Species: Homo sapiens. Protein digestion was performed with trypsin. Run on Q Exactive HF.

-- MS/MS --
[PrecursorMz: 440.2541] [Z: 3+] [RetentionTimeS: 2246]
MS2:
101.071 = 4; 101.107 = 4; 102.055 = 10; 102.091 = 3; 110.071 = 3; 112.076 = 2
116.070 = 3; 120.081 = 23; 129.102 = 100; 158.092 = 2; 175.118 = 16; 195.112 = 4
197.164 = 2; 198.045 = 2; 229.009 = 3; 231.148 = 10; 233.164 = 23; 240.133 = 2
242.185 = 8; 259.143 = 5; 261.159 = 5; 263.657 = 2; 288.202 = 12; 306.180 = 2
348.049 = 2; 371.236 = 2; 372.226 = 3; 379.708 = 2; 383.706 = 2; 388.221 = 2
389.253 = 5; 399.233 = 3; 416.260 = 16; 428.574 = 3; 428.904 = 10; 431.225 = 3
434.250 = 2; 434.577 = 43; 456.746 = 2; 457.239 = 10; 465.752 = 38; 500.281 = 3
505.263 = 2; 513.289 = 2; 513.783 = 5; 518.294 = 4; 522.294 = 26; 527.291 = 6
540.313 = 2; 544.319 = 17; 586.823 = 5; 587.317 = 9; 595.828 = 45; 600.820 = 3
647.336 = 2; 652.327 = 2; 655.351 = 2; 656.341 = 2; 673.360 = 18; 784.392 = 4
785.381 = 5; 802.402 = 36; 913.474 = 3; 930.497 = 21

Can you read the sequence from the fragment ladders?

Precursor record: m/z 440.2541 | charge 3+ | neutral mass 1317.740 Da.

Start at 19.018 (water plus a proton) and follow the y series from the C-terminus:
y1 175.118: +156.100 = R
y2 288.202: +113.084 = L/I
y3 416.260: +128.058 = Q
y4 544.319: +128.059 = Q
y5 673.360: +129.041 = E
y6 802.402: +129.042 = E
y7 930.497: +128.095 = K
Subtracting the last y ion from MH+: 388.25 = residues not identified by this step

Reading, N- to C-terminus: [gap 388.25]KEEQQLR (unresolved stretches are given as masses). L is written for L/I.

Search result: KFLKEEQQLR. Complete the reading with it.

KFL accounts for the 388.25 gap (calc. 388.247).
Calculated mass 1317.740 Da; observed 1317.740 Da.

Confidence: 0.99
Annotation: 101.071 [immonium Q] | 101.107 [a1] | 102.055 [immonium E] | 120.081 [immonium F] | 158.092 [y1-NH3] | 175.118 [y1] | 233.164 [internal FL-CO] | 242.185 [internal LK] | 259.143 [b2-NH3] | 261.159 [internal FL] | 288.202 [y2] | 372.226 [b3-NH3] | 379.708 [b6-NH3++] | 388.221 [b6++] | 389.253 [b3] | 399.233 [y3-NH3] | 416.260 [y3] | 434.250 [precursor-H2O+++] | 434.577 [precursor-NH3+++] | 456.746 [y7-H2O++] | 457.239 [y7-NH3++] | 465.752 [y7++] | 513.289 [y8-H2O++] | 513.783 [y8-NH3++] | 518.294 [internal FLKE] | 522.294 [y8++] | 527.291 [y4-NH3] | 544.319 [y4] | 586.823 [y9-H2O++] | 587.317 [y9-NH3++] | 595.828 [y9++] | 655.351 [y5-H2O] | 673.360 [y5] | 784.392 [y6-H2O] | 785.381 [y6-NH3] | 802.402 [y6] | 913.474 [y7-NH3] | 930.497 [y7]